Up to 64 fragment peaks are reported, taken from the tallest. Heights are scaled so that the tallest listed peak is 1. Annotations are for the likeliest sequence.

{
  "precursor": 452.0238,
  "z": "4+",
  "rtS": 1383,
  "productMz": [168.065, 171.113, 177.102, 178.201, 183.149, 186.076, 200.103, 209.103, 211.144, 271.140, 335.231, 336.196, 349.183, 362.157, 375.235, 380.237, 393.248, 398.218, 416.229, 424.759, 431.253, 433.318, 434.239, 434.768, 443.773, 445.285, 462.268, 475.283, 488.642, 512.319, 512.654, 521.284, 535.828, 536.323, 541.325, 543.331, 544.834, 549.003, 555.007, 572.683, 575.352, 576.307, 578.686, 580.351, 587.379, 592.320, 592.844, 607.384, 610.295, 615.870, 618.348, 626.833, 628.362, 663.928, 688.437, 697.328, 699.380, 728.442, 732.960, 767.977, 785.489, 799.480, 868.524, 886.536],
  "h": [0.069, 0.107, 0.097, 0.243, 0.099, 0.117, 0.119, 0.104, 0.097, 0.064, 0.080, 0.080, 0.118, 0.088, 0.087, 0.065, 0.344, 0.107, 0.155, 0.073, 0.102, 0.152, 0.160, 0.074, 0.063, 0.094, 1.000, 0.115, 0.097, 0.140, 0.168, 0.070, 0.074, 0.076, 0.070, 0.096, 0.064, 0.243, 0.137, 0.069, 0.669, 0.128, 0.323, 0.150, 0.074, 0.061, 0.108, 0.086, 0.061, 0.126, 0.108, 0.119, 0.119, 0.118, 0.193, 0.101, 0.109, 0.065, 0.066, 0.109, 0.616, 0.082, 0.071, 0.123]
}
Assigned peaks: 375.24 = y(3) +SRI, 462.27 = y(4) +S, 575.35 = y(5) +I, 688.44 = y(6) +L, 785.49 = y(7) +P, 393.25 = y(7)^2, 886.54 = y(8) +T, 443.77 = y(8)^2, 607.38 = y(11)^2 +AKK, 663.93 = y(12)^2 +L, 488.64 = y(13)^3 +H, 767.98 = y(14)^2 +A, 512.32 = y(14)^3, 555.01 = y(15)^3 +Q, 578.69 = y(16)^3 +A, 271.14 = b(3) +AAQ, 592.32 = b(6) +AHL, 615.87 = b(12)^2, 868.52 = y(8)-H2O, 434.77 = y(8)-H2O^2, 183.15 = internal PL-CO, 200.10 = internal AQ, 209.10 = internal AH, 211.14 = internal PL, 512.65 = y(14)^3 M+1
Top candidate: AAQAHLAKKTPLISSRI - near certain
Mods: none; Monoisotopic mass: 1804.0683 Da; Mass error: -1.2 ppm; Intensity explained: 56%; Bonds covered: 12 of 16; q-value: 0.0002; From protein: alanine--glyoxylate transaminase (LOC112295317, A9RNQ2); Residues: 386-402; Protein's organism: Physcomitrium patens; Measured neutral mass: 1804.066 Da

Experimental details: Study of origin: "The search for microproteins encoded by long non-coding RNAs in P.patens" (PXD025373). Derived from Physcomitrium patens. Sample details: material: gametophore; extract: endogenous peptides. The experiment did not involve protease digestion of the sample. Fragment spectra were generated by HCD and measured on Q Exactive HF.